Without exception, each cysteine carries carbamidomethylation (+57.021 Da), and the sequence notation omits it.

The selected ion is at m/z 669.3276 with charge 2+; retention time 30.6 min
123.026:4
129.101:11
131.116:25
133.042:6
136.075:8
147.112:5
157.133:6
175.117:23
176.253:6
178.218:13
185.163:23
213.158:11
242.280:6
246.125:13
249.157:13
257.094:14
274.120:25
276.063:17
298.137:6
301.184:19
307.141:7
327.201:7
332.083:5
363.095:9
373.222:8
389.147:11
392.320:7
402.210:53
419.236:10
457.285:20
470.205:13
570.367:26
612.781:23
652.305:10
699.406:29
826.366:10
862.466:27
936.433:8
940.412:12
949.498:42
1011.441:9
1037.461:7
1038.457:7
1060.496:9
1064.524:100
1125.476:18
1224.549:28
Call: LCDSYEIRPGK
Probability: 0.99
Elemental formula: C57H92N16O19S
Calculated mass: 1336.6445 Da
Precursor error: -2.9 ppm
Backbone bonds with an ion: 9 of 10
Source protein: Heterogeneous nuclear ribonucleoprotein R (HNRNPR, O43390)
Species: Homo sapiens
Neutral mass: 1336.641 Da
Order taken from the database: P9-G10
Marked peaks: {"y9": 1064.524, "y8": 949.498, "y6": 699.406, "y10": 1224.549, "y7": 862.466, "y5": 570.367, "b2": 274.120, "y10^2": 612.781, "y4": 457.285, "y3": 301.184, "internal CD": 276.063, "a2": 246.125, "b3": 389.147, "y1-H2O": 129.101, "internal CDS": 363.095, "imm. Y": 136.075, "b8 isotope": 1038.457, "b8": 1037.461, "imm. C(cam)": 133.042, "y1": 147.112}

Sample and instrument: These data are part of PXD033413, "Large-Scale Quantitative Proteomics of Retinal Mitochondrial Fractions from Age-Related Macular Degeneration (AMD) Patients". Sample: Homo sapiens. Conditions of this sample: material: retinal pigment epithelium, organelle-enriched fraction; clinical group: early AMD (Minnesota Grading System stage 2). Proteolysis was carried out with trypsin. Source instrument: Orbitrap Fusion Lumos.